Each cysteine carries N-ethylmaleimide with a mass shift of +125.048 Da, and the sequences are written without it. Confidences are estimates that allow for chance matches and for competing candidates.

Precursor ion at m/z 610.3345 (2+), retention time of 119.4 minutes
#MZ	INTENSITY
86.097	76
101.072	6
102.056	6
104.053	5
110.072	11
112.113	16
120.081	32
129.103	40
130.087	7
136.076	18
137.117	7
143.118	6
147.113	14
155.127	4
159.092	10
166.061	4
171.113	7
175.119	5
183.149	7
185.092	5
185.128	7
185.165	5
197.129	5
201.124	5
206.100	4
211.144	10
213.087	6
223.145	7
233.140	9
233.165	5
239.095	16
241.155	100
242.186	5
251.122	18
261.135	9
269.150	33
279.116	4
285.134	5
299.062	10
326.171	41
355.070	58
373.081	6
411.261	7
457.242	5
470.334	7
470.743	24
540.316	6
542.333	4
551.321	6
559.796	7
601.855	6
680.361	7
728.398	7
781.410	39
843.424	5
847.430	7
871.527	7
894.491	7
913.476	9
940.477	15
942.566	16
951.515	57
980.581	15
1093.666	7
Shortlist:
  [Delta:H(2)C(2)]-ELGITESFAVK (prob. 85%)
Calculated monoisotopic mass: 1218.6496 Da
Bond coverage: 6 of 10
Stretches of unproven order: E1-L2, S7-V10
Peak labels: 86.097 = imm(L/I); 102.056 = imm(E); 120.081 = imm(F); 129.103 = y1-H2O; 130.087 = y1-NH3; 143.118 = int LG-CO; 147.113 = y1; 171.113 = int LG; 241.155 = a2; 269.150 = b2; 326.171 = b3; 551.321 = y5; 680.361 = y6; 781.410 = y7; 894.491 = y8; 951.515 = y9

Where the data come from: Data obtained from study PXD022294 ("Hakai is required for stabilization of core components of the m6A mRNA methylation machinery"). Taxon: Drosophila melanogaster. The sample: strain: S2R+; material: cells; silac mix: Hakai knockdown (heavy) vs lacZ control knockdown (light), forward. The proteins underwent trypsin digestion. Instrument: Q Exactive Plus (fragmentation by HCD).